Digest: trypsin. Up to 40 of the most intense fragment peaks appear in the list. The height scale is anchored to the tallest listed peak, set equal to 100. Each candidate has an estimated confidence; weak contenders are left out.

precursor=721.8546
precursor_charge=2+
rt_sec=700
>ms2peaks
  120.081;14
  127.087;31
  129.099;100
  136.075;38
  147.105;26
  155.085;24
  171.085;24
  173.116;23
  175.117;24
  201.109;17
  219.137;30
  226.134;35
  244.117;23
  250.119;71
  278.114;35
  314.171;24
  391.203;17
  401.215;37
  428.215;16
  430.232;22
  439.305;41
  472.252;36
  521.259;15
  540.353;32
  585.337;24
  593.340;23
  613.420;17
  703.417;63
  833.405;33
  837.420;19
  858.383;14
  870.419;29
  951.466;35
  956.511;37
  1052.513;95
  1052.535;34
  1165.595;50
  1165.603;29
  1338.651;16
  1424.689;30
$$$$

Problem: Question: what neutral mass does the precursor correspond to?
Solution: 1441.695 Da. Working: subtract the proton mass 1.00728 from the m/z, then multiply by 2.

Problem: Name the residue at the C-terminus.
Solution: Arginine, R.

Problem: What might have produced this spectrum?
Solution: NYLTNDHLAPER
Match confidence: 0.99

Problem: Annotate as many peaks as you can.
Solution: 175.117 is y1; 401.215 is y3; 472.252 is y4; 585.337 is y5; 837.420 is y7; 951.466 is y8; 1052.513 is y9; 1165.595 is y10; 278.114 is b2; 858.383 is b7; 250.119 is a2; 136.075 is immonium Y

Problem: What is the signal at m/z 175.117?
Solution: The identity of the m/z 175.117 peak is y1: the last residue (R), charge 1+.

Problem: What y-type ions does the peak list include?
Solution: y1, y3, y4, y5, y7, y8, y9 and y10.

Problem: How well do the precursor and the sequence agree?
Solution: Against the calculated m/z of 721.8548, the error is -0.2 ppm.